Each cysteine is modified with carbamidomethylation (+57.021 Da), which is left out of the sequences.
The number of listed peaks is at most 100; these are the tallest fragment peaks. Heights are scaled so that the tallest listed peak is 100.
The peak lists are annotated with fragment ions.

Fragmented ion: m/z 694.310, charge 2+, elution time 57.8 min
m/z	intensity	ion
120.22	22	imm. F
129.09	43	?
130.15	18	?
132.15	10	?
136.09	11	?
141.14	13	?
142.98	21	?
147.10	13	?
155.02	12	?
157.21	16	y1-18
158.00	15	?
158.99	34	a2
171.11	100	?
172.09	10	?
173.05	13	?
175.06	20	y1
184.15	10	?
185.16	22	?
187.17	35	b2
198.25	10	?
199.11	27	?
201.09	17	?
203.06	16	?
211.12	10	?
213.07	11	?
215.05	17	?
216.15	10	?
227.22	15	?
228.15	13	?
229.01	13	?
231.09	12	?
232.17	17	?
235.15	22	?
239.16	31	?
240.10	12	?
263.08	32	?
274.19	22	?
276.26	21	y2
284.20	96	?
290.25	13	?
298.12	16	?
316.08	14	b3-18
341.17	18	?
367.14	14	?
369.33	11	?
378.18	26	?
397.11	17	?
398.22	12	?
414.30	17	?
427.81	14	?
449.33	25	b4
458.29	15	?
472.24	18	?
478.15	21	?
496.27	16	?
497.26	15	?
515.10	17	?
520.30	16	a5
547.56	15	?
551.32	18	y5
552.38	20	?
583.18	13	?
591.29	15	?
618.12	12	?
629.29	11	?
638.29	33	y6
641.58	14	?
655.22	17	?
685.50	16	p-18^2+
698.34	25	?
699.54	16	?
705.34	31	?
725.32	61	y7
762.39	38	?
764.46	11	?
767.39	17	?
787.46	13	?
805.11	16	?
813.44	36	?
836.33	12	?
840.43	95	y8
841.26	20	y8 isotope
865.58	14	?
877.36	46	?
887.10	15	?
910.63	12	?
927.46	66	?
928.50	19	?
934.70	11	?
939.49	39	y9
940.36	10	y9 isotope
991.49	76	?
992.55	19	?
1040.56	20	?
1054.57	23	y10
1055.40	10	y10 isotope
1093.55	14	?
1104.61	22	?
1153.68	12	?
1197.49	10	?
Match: ADFDVDSSGAFTR
Match confidence: 0.99
Close rivals: none close
Formula: C59H86N16O23
Theoretical neutral mass: 1386.6052 Da
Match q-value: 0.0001
Neutral mass: 1386.605 Da
Order not fixed by the main ion series: A1-D2, G9-F11

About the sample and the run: Source species: Mycolicibacterium smegmatis. Sample conditions: material: whole cells; medium: Middlebrook 7H9; time: mid-exponential phase (OD600 0.8); genotype: nagA deletion mutant. The sample was digested using trypsin. Data acquired on Orbitrap Fusion. MS2 resolution: low (0.5 m/z tolerance).